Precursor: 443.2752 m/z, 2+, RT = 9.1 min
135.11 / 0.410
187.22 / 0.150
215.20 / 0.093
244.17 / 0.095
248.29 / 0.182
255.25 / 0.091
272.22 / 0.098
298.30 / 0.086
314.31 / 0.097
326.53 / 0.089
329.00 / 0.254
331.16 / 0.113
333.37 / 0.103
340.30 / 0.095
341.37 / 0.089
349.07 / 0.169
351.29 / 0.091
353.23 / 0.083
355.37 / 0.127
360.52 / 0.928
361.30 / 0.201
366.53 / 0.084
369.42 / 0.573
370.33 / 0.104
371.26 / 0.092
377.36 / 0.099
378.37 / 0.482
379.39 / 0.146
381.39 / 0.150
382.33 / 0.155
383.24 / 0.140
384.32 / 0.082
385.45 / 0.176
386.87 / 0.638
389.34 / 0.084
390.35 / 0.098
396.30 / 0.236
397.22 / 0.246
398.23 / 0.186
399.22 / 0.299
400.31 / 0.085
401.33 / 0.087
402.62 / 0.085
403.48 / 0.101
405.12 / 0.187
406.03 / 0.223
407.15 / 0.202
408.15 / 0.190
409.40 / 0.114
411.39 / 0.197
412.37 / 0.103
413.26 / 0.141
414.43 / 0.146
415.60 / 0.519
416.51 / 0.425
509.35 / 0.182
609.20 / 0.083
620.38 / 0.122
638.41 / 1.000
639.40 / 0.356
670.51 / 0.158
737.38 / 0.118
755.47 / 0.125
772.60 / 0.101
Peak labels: 135.11 y1-H2O+, 248.29 b2+, 377.36 b3+, 386.87 y6++, 396.30 y3+, 509.35 y4+, 638.41 y5+, 639.40 y5+ iso1, 772.60 y6+
Rank 1: IK(+6)ELNEK(+6)
Estimated confidence: 0.95
Chemical formula: C26[13C]12H68N10O13
Calculated monoisotopic mass: 884.5370 Da
Error: -1.3 ppm
Share of listed intensity explained: 25%
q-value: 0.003

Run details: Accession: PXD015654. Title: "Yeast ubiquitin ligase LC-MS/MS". This one is from Saccharomyces cerevisiae. The study screens for substrates of the yeast ubiquitin ligase Hrt3 (F-box subunit of the SCF complex) by combining SILAC quantitative proteomics with Hrt3 overexpression and knockout. Light- and heavy-labelled cultures are mixed, and ubiquitin conjugates or total lysates are separated by SDS-PAGE into gel slices for LC-MS/MS. The sample: material: cells; medium: synthetic complete medium (SILAC light/heavy); time: early logarithmic phase. The digestion used trypsin. Spectra were acquired by CID fragmentation; the instrument was LTQ Orbitrap Velos. The fragment scans are low resolution (about ±0.5 m/z).